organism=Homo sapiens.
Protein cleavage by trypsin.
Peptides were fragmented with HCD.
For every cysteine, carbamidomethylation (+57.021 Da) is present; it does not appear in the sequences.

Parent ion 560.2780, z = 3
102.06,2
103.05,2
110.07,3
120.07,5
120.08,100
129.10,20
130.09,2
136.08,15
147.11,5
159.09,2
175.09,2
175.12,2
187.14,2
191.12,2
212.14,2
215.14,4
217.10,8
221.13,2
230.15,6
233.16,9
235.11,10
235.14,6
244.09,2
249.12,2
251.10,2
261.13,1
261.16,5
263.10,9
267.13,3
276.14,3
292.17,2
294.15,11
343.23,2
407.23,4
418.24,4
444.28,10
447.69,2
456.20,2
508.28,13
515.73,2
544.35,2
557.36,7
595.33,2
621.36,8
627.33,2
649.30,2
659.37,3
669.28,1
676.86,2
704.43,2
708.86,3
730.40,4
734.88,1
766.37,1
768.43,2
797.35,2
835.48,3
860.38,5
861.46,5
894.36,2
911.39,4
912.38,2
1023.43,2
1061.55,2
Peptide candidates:
- FDYKDQNFLTLM[+15.9949]K (0.99)
Mods: oxidation on M12
Chemical formula: C77H115N17O23S
Calculated monoisotopic mass: 1677.8072 Da
Error: +2.9 ppm
Intensity explained: 78%
Bonds covered: 11 of 12
Species: Homo sapiens
Residues whose order the peaks leave open: K4-D5
Annotation: immonium F at 120.08, y1-18 at 129.10, y1-17 at 130.09, immonium Y at 136.08, y1 at 147.11, int LT-28 at 187.14, int LT at 215.14, y2-64 at 230.15, int FL-28 at 233.16, a2 at 235.11, int DQ at 244.09, int LM[+15.9949] at 261.13, int FL at 261.16, b2 at 263.10, y2-18 at 276.14, int YK at 292.17, y2 at 294.15, y3-64 at 343.23, y3 at 407.23, y4-64 at 444.28, b7-17^2 at 447.69, b7^2 at 456.20, y4 at 508.28, y5-64 at 557.36, y10-64^2 at 595.33, y5 at 621.36, y10^2 at 627.33, b5 at 669.28, y11-64^2 at 676.86, y6-64 at 704.43, y11^2 at 708.86, y12^2 at 766.37, y6 at 768.43, b6 at 797.35, b7-17 at 894.36, b7 at 911.39